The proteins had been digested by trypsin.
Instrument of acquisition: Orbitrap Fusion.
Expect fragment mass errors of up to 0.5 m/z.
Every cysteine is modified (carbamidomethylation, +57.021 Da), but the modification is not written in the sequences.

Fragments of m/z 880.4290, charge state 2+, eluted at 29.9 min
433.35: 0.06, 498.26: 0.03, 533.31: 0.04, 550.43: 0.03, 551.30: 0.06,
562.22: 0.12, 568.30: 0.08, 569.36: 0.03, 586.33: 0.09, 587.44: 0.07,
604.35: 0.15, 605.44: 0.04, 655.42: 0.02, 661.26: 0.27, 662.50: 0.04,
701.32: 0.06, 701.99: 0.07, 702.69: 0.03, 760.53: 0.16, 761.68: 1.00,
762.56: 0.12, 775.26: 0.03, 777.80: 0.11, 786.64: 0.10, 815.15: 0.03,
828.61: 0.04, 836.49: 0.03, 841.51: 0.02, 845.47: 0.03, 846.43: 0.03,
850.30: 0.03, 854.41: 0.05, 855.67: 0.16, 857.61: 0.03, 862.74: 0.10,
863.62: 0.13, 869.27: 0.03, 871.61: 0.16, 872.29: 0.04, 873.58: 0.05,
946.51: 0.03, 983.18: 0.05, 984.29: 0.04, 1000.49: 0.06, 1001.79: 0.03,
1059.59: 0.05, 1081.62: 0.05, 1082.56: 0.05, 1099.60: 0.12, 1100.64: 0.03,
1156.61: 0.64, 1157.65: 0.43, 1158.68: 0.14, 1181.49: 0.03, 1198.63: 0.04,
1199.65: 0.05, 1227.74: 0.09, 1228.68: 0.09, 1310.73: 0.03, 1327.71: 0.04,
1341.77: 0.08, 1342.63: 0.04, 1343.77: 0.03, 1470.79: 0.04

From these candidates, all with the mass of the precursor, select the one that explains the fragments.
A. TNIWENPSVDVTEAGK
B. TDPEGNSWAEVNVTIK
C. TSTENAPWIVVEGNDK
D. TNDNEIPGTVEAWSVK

Candidate C, TSTENAPWIVVEGNDK. Match counts for b and y ions: 3 for A, 3 for B, 18 for C and 1 for D.

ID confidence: very strong
Identified fragments: 433.35 = y4, 533.31 = b5, 562.22 = y5, 586.33 = b6-H2O, 604.35 = b6, 605.44 = b6 M+1, 661.26 = y6, 701.32 = b7, 760.53 = y7, 786.64 = y14^2, 871.61 = p-H2O^2, 873.58 = y8, 1000.49 = b9, 1059.59 = y9, 1081.62 = b10-H2O, 1082.56 = b10-NH3, 1099.60 = b10, 1100.64 = b10 M+1, 1156.61 = y10, 1157.65 = y10 M+1, 1198.63 = b11, 1227.74 = y11, 1228.68 = y11 M+1, 1310.73 = b12-NH3, 1327.71 = b12, 1341.77 = y12, 1342.63 = y12 M+1